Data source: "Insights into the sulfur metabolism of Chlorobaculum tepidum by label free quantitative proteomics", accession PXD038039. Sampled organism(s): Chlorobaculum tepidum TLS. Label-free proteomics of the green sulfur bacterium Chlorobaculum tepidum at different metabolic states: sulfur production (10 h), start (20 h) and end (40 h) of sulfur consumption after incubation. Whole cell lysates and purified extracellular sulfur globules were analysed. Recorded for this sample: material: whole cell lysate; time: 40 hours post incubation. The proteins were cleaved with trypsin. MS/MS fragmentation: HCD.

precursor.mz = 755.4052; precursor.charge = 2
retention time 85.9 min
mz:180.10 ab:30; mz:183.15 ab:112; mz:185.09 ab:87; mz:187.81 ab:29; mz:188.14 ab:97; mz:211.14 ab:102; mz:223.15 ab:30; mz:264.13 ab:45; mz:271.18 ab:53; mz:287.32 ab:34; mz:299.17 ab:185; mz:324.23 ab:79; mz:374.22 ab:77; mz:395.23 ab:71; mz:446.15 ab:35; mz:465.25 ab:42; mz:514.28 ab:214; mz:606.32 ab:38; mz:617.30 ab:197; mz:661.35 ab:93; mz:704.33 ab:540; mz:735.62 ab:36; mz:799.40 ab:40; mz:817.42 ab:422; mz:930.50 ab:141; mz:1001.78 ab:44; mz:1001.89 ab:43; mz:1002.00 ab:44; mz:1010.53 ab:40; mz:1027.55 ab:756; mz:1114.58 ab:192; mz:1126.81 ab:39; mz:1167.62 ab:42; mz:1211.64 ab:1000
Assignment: LGQPSPLLSGGEAQR
How sure: almost certain
Also possible: n/a
Modifications: none
Calculated monoisotopic mass: 1508.7947 Da
Bonds covered: 8 of 14
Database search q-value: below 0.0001
From protein: UvrABC system protein A (uvrA1, Q8KBU3)
Species: Chlorobaculum tepidum
Matched peaks:
1211.64: y12
1027.55: y10
704.33: y7
817.42: y8
514.28: y10++
617.30: y6
1114.58: y11
299.17: b3
930.50: y9
183.15: PL-CO internal
211.14: PL internal
661.35: y13-H2O++
185.09: PS internal
324.23: PLL internal
374.22: y3
395.23: PSPL internal
271.18: a3
465.25: b5-H2O
1010.53: y10-NH3
799.40: y8-H2O
606.32: y12++